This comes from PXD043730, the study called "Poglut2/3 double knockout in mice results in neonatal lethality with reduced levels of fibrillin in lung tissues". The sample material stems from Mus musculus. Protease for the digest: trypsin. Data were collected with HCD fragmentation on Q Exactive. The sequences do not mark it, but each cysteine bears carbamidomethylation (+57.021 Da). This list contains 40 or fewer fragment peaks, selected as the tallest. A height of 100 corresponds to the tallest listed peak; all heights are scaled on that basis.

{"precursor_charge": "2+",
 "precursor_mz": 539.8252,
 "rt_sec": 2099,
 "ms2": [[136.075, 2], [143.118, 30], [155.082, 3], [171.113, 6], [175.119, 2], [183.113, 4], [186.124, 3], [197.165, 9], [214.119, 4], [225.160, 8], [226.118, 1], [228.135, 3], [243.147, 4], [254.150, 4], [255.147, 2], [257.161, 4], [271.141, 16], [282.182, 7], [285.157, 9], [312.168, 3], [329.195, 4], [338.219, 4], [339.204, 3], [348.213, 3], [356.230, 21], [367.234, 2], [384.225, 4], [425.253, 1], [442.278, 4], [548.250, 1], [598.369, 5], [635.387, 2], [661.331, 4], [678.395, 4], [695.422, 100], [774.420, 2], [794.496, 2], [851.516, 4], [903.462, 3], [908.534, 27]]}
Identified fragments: 175.119 = y1+ +R, 329.195 = y3+ +GP, 442.278 = y4+ +L, 598.369 = y6+ +GV, 695.422 = y7+ +P, 348.213 = y7++, 794.496 = y8+ +V, 851.516 = y9+ +G, 908.534 = y10+ +G, 171.113 = b2+ +GI, 228.135 = b3+ +G, 285.157 = b4+ +G, 384.225 = b5+ +V, 255.147 = y2-NH3+, 312.168 = y3-NH3+, 425.253 = y4-NH3+, 678.395 = y7-NH3+, 143.118 = a2+, 257.161 = a4+, 356.230 = a5+, 155.082 = int. PG, 214.119 = int. GGV, 254.150 = int. GVP, 367.234 = int. PGVL
Best match: GIGGVPGVLGPR [0.99]
Modifications: none
Formula: C48H83N15O13
Calculated monoisotopic mass: 1077.6295 Da
Precursor mass error: +5.9 ppm
Bond coverage: 8 of 11
Protein's organism: Mus musculus
Observed mass: 1077.636 Da